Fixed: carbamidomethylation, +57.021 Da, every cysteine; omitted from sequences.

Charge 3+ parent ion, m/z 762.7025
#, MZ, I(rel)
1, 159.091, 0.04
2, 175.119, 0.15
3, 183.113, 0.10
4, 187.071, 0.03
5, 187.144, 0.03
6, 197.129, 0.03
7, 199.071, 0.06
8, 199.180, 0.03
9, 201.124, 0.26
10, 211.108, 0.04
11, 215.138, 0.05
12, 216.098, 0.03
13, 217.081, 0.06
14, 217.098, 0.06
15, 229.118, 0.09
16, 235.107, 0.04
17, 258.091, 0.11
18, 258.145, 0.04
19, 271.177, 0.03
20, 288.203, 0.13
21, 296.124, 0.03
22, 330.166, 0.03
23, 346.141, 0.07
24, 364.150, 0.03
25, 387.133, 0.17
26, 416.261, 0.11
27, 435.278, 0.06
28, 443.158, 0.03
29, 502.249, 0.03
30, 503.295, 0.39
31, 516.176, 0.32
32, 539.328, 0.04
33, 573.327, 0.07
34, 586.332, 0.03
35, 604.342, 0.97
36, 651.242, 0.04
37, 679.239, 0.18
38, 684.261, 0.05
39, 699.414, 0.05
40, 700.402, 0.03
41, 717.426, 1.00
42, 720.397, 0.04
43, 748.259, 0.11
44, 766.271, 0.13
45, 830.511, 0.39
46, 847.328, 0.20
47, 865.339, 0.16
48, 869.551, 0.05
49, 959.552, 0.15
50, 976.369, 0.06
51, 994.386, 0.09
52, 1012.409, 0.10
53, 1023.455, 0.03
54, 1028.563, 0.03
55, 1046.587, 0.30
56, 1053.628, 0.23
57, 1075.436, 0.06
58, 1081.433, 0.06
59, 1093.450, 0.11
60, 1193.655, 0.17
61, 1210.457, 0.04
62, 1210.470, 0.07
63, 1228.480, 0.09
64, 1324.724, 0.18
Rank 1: EVPCEEYSVFSEILTSQIR (99%)
Theoretical neutral mass: 2285.0886 Da
Share of listed intensity explained: 75%
Bond coverage: 12 of 18
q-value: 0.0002
Protein: PCI domain-containing protein (BJF96_g9003, A0A2J8F484)
Residues: 172-190
Observed mass: 2285.086 Da
Ion assignments:
717.426: y6
604.342: y5
830.511: y7
503.295: y4
516.176: PCEE internal
1046.587: y9
201.124: a2
679.239: PCEEY internal
387.133: PCE internal
1193.655: y10
175.119: y1
959.552: y8
766.271: PCEEYS internal
288.203: y2
416.261: y3
1093.450: b9
258.091: PC internal
229.118: b2
994.386: b8
346.141: FSE-H2O internal
217.098: FS-H2O internal
199.071: SE-H2O internal
1075.436: b9-H2O
217.081: SE internal
976.369: b8-H2O
215.138: LT internal
699.414: y6-H2O
235.107: FS internal
211.108: b2-H2O
364.150: FSE internal
700.402: y6-NH3
330.166: SEI internal
187.144: LT-CO internal
586.332: y5-H2O
271.177: y2-NH3
197.129: VP internal
216.098: SQ internal

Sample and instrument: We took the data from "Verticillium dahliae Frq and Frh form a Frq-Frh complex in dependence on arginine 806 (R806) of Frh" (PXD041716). The sample analysed here came from Verticillium dahliae JR2. Conditions of this sample: strain: JR2; material: mycelium; medium: simulated xylem medium; time: 2 days; extract: GFP pull-down eluate. The enzyme used for digestion was trypsin. Recorded on Q Exactive HF. Charge deconvolution was applied to those fragments whose charge was readable.